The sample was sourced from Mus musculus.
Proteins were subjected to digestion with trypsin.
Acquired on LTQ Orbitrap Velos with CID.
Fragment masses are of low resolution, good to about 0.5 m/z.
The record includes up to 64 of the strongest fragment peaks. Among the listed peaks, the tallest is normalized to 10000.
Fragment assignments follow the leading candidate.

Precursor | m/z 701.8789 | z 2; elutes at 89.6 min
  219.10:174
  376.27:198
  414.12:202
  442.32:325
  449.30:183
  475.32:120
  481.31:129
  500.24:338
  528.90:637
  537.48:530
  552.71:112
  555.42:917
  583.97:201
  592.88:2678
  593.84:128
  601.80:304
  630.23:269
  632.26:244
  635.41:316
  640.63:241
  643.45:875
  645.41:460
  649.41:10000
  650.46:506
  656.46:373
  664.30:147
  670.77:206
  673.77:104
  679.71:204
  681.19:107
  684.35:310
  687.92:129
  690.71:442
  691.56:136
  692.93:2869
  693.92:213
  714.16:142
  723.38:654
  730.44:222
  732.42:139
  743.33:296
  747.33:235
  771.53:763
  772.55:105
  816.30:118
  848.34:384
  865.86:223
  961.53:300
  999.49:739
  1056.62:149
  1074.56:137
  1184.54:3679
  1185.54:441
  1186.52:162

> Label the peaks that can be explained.
y2 +LS = 219.10 | y5 +C[Nethylmaleimide]GQ = 632.26 | y6 +D = 747.33 | y7 +T = 848.34 | y8 +I = 961.53 | b2 +[TMT6plex]-IV = 442.32 | b3 +I = 555.42 | b4 +T = 656.46 | b5 +D = 771.53 | b6 +C[Nethylmaleimide] = 999.49 | b8 +GQ = 1184.54 | b3-H2O = 537.48 | p-H2O²⁺ = 692.93 | b5+i = 772.55 | b8+i = 1185.54

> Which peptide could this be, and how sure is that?
[TMT6plex]-IVITDC[Nethylmaleimide]GQLS 99%